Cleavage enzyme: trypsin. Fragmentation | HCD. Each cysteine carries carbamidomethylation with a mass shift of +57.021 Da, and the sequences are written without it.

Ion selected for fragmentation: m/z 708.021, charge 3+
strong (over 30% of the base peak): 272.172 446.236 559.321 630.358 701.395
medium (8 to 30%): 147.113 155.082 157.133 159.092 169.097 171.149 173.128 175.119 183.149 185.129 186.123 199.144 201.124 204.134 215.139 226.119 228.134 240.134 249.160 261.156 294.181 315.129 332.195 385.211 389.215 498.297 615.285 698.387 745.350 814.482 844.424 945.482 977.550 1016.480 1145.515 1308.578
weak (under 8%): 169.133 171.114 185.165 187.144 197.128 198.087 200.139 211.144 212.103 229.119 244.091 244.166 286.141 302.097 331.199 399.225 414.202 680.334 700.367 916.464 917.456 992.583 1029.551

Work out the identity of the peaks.
147.113  y1
157.133  int(IA-CO)
171.114  int(VA)
171.149  a2
173.128  int(LS-CO)
185.129  int(IA)
186.123  y2-H2O
199.144  b2
201.124  int(LS)
204.134  y2
228.134  int(LGG)
229.119  int(DL)
261.156  y3
286.141  int(VAD)
302.097  int(GDE)
332.195  y4
385.211  b4
389.215  y5
399.225  y10-NH3^2+
446.236  y6
498.297  b5
559.321  y7
630.358  y8
701.395  y9
745.350  b7
814.482  y10
844.424  b8
977.550  y11
1016.480  b10
1145.515  b11
1308.578  b12

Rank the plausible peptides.
1) VVADLSCVGDEYIAALGGAGGK, 99%

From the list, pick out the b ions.
b2, b4, b5, b7, b8, b10, b11 and b12.

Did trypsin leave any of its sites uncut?
No missed cleavages.

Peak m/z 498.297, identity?
m/z: 498.297 | Ion: b5 | Description: the first 5 residues (VVADL), charge 1+

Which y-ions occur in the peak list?
y1, y2, y3, y4, y5, y6, y7, y8, y9, y10 and y11.